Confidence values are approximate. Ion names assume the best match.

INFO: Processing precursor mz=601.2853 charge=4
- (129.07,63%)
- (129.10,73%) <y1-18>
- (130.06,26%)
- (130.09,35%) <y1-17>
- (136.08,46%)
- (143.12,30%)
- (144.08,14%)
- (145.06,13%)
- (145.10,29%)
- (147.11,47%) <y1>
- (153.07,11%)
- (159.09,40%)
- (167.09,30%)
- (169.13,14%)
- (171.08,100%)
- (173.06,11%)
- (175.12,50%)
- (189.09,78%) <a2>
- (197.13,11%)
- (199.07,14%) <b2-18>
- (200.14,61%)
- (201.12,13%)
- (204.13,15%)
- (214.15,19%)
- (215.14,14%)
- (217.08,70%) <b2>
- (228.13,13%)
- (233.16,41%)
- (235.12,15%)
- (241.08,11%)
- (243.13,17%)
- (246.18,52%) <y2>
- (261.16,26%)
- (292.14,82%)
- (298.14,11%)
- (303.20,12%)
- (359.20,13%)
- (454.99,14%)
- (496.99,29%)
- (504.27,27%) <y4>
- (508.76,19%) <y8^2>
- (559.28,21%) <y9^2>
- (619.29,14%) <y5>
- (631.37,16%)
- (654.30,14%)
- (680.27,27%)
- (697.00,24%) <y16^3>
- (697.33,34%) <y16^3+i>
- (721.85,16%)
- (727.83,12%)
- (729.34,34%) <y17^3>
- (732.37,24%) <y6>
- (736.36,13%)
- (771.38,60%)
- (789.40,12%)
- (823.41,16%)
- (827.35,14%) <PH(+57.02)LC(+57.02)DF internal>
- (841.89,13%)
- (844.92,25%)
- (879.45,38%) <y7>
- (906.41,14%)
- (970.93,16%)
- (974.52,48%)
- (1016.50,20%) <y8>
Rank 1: TDPH(+57.02)LC(+57.02)DFLETHFLDEEVK
Conf.: toss-up
Not ruled out: TDPHLC(+57.02)DFLE(+57.02)THFLDEEVK (long shot); TDPHLC(+57.02)D(+57.02)FLETHFLDEEVK (long shot)
Observed mass: 2401.112 Da

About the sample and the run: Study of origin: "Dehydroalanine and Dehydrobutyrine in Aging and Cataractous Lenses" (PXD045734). Taxon: Homo sapiens. Recorded for this sample: material: lens fiber cells; extract: urea-insoluble fraction; lens region: inner nucleus. Peptides were generated by digestion with trypsin. Recorded with HCD fragmentation (instrument: Q Exactive).